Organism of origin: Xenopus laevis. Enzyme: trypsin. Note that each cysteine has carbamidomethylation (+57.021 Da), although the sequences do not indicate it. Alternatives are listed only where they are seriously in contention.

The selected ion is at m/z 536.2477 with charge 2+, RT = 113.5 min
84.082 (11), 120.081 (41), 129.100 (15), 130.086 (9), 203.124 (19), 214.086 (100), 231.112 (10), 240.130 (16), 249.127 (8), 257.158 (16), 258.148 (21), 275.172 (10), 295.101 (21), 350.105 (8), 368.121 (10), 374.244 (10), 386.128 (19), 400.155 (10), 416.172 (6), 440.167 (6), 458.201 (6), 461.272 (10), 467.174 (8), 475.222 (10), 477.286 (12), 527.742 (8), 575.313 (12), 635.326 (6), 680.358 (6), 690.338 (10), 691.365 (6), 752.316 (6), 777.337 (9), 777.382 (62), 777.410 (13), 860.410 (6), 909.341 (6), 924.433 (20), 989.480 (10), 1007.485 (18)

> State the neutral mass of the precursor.
Multiplying (m/z − 1.00728) by 2 gives a neutral mass of 1070.481 Da.

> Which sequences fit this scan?
FM[+15.9949]SDNSVQK, 99%

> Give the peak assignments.
84.082 [Imm-K-NH3], 120.081 [Imm-F], 129.100 [y1-H2O], 130.086 [y1-NH3], 231.112 [b2-CH4SO], 257.158 [y2-H2O], 258.148 [y2-NH3], 275.172 [y2], 295.101 [b2], 350.105 [M[+15.9949]SD internal], 374.244 [y3], 416.172 [DNSV internal], 461.272 [y4], 527.742 [parent-NH3 2+], 575.313 [y5], 690.338 [y6], 777.382 [y7], 860.410 [y8-CH4SO], 924.433 [y8]

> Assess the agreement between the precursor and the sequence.
The calculated m/z is 536.2424, so the error is +9.9 ppm.